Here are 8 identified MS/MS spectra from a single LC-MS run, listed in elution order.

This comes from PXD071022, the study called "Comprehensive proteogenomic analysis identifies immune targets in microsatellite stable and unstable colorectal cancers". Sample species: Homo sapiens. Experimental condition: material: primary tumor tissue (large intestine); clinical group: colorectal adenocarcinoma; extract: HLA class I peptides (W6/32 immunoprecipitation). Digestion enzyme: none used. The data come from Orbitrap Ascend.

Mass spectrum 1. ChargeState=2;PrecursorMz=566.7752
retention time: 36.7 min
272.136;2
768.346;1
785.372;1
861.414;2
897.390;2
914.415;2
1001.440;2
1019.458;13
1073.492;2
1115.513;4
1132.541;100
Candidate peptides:
1) RDRPMEESL (0.90)
Fragment matches: y7 861.414, b2 272.136, b6 785.372, b7 914.415, b8 1001.440, b6-17 768.346, b7-17 897.390, p 1132.541

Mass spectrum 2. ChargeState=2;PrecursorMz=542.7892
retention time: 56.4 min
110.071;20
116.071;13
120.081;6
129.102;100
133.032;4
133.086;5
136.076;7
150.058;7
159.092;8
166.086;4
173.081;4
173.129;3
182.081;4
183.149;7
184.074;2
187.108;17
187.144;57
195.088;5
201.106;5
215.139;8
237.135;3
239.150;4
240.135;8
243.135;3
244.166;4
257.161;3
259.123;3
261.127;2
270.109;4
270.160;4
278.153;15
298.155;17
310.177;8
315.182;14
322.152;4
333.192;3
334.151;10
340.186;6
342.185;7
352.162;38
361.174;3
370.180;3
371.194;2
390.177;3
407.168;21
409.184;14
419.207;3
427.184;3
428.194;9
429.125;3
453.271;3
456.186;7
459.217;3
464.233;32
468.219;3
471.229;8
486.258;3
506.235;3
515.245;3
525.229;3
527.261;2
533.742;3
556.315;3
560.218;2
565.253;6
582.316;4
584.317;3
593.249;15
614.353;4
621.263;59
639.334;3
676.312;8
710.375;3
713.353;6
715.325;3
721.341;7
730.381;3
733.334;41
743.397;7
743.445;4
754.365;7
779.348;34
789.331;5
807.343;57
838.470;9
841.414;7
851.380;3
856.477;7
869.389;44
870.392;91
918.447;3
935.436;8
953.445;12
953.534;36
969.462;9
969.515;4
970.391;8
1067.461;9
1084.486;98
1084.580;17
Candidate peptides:
1) MPIEIEQKP (0.90)
Fragment matches: y1 116.071, y2 244.166, y5 614.353, y6 743.397, y7 856.477, y8 953.534, b3 342.185, b4 471.229, b5 584.317, b6 713.353, b7 841.414, b8 969.515, y7-18 838.470, a2 201.106, a5 556.315, p 1084.580

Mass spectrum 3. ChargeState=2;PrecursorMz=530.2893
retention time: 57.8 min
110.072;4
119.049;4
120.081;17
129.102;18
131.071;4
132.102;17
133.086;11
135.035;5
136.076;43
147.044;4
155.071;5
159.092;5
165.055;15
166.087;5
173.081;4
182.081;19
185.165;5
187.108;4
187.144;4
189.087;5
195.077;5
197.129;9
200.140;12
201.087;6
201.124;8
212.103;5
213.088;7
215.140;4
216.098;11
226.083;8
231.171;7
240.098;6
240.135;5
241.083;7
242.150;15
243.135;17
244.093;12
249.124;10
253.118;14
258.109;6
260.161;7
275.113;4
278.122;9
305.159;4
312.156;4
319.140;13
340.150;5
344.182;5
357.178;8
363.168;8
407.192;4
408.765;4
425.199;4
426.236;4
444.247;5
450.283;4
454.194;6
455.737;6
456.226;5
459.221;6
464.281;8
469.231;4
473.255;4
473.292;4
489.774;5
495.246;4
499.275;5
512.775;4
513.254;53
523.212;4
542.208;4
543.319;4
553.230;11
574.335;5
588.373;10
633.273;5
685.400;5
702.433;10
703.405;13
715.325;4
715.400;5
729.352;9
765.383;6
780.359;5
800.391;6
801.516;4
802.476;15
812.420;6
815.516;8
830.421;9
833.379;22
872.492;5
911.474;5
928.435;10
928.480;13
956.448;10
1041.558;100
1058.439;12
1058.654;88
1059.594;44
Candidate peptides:
1) QEVDSKLQL (0.90)
Fragment matches: y1 132.102, y2 260.161, y5 588.373, y6 703.405, y7 802.476, b2 258.109, b3 357.178, b8 928.480, y2-18 242.150, y2-17 243.135, b2-18 240.098, b2-17 241.083, b3-17 340.150, b4-18 454.194, b5-17 542.208, b8-18^2+ 455.737, b8-17^2+ 456.226

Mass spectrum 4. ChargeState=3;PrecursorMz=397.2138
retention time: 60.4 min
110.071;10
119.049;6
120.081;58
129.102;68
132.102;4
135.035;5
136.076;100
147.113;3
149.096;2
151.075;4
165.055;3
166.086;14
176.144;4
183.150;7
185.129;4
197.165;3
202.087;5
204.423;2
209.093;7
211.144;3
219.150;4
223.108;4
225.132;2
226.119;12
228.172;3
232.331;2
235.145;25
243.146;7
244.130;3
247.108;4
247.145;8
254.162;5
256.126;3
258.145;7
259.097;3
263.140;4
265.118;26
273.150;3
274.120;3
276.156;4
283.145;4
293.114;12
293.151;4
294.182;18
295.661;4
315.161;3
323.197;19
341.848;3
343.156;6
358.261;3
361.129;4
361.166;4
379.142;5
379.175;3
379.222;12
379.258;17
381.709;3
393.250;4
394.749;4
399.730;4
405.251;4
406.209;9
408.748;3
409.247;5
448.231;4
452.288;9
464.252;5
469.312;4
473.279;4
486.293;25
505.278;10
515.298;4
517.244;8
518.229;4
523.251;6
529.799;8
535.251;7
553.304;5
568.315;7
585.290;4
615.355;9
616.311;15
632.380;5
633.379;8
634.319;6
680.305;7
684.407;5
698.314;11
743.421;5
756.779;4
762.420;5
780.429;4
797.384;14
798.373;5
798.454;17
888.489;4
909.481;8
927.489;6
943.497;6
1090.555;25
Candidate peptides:
1) VYENKYVKF (0.99)
Fragment matches: y1 166.086, y2 294.182, y3 393.250, y5 684.407, y6 798.454, y6^2+ 399.730, y7 927.489, y7^2+ 464.252, y8 1090.555, b2 263.140, b5 634.319, b6 797.384, y7-18 909.481, b5-18 616.311, a2 235.145, int NKY 406.209, int NKYV 505.278, int YENK 535.251, immonium F 120.081, immonium Y 136.076

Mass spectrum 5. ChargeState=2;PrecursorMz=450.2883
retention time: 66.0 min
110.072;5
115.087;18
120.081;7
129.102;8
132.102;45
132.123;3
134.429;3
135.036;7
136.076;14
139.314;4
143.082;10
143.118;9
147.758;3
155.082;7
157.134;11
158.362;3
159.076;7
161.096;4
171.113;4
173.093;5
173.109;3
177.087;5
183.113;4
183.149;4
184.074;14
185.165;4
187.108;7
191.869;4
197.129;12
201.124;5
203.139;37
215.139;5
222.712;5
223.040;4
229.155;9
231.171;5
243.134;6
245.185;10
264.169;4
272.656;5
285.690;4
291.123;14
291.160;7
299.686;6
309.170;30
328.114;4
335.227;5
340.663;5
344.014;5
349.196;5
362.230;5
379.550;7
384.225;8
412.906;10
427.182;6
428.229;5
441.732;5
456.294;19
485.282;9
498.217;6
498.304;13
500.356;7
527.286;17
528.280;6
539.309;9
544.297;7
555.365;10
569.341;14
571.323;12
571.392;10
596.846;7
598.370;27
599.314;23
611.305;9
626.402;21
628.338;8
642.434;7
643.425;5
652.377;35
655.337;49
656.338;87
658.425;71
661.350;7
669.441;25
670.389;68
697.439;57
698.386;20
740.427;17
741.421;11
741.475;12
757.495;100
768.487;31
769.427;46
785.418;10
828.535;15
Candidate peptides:
1) AAVSRIVAL (0.99)
Fragment matches: y1 132.102, y2 203.139, y5 571.392, y6 658.425, y7 757.495, y8 828.535, b2 143.082, b5 485.282, b6 598.370, b6^2+ 299.686, b7 697.439, b8 768.487, a2 115.087, a7 669.441, int VSRI 456.294

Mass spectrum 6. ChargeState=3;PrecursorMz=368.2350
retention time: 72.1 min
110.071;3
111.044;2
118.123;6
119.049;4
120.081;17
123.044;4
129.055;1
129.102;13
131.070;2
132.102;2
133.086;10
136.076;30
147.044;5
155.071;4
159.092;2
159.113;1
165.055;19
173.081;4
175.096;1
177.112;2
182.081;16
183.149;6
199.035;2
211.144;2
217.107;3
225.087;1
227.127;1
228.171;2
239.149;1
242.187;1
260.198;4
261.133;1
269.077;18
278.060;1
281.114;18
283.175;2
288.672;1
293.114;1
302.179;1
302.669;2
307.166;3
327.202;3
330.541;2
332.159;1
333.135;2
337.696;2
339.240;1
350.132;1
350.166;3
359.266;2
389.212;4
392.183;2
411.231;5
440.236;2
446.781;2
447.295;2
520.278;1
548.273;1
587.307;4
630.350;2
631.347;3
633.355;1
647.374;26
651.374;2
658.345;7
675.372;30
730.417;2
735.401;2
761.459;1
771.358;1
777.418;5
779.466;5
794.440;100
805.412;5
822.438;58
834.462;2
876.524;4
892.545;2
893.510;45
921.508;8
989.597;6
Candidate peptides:
1) IPLKYEVKL (0.90)
Fragment matches: y1 132.102, y2 260.198, y3 359.266, y5 651.374, y6 779.466, y7 892.545, y7^2+ 446.781, y8 989.597, y8^3+ 330.541, b2 211.144, y2-18 242.187, y5-18 633.355, y6-18 761.459, a2 183.149, immonium Y 136.076

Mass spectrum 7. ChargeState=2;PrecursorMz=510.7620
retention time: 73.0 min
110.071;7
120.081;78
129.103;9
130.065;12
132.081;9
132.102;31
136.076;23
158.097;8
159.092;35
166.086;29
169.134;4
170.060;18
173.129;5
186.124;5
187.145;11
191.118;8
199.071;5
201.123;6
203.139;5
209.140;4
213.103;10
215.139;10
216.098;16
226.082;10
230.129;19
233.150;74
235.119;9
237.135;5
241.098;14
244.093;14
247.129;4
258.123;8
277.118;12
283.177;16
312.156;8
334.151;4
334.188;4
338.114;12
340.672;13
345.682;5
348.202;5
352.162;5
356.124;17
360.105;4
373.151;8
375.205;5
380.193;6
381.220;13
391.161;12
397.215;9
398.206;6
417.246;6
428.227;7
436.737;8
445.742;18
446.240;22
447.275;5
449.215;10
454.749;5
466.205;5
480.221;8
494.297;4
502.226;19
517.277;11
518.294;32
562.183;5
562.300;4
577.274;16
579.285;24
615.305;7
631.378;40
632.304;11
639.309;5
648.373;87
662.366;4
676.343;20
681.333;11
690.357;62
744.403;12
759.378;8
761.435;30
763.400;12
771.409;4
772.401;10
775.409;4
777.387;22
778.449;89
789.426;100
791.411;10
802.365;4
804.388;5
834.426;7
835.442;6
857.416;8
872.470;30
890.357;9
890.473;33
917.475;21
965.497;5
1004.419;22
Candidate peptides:
1) WADPGKYAL (0.99)
Fragment matches: y1 132.102, y2 203.139, y4 494.297, y6 648.373, y7 763.400, b2 258.123, b3 373.151, a2 230.129, immonium Y 136.076, immonium W 159.092

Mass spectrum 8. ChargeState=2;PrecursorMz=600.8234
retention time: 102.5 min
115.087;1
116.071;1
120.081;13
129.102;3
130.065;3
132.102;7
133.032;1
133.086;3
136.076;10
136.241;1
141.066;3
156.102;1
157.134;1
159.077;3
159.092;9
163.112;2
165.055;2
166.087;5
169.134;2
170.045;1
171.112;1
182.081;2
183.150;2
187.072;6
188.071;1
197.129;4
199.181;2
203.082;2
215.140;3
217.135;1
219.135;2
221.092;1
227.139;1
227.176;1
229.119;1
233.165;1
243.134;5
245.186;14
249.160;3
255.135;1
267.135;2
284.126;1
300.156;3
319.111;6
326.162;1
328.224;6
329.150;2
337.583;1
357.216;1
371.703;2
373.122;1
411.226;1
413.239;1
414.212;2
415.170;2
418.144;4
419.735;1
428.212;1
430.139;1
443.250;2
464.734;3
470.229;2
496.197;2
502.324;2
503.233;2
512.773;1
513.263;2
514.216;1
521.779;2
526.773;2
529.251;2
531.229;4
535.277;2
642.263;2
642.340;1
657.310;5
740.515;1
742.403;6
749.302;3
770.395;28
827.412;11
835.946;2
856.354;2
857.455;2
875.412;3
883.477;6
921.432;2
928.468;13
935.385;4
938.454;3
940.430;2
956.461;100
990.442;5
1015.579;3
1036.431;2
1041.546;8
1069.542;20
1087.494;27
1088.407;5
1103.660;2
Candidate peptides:
1) GEWRQLGELL (0.99)
Fragment matches: y1 132.102, y2 245.186, b2 187.072, b4 529.251, b5 657.310, b6 770.395, b7 827.412, b7^2+ 414.212, b8 956.461, b9 1069.542, b9^2+ 535.277, y2-18 227.176, y4-18 413.239, b8-18 938.454, a2 159.077, a6 742.403, a8 928.468, a9 1041.546, int LG 171.112, int EL-28 215.140, int EL 243.134, int LGE 300.156, int QLGE 428.212, immonium W 159.092